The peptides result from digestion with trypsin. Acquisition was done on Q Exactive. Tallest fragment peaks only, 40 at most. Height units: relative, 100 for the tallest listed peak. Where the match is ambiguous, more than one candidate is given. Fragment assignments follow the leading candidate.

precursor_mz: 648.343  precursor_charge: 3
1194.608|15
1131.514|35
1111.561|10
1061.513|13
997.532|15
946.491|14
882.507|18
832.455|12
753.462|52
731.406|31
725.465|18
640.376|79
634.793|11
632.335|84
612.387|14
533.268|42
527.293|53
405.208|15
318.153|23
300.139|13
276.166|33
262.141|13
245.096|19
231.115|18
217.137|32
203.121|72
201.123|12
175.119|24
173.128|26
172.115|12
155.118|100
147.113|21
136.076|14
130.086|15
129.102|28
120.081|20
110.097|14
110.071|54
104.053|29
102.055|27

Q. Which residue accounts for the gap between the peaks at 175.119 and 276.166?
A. The gap comes to 101.047. The residue that fits is threonine (T), residue mass 101.048.

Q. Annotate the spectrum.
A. y1 +R 175.119 | y2 +T 276.166 | y3 +E 405.208 | y4 +Q 533.268 | y5 +V 632.335 | y6 +V 731.406 | y7 +T 832.455 | y9 +GG 946.491 | y10 +D 1061.513 | b4 527.293 | b5 +L 640.376 | b6 +I 753.462 | b7 +E 882.507 | b8 +D 997.532 | b10 +GG 1111.561 | b11-H2O 1194.608 | a6 725.465 | internal TV-CO 173.128 | internal TV 201.123 | immonium E 102.055

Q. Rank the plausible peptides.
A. RQIELIEDGGTVVQETR (confidence 99%)

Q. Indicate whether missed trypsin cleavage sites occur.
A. 1, after R1.

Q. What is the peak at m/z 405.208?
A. The m/z 405.208 peak is y3, meaning the last 3 residues (ETR), charge 1+.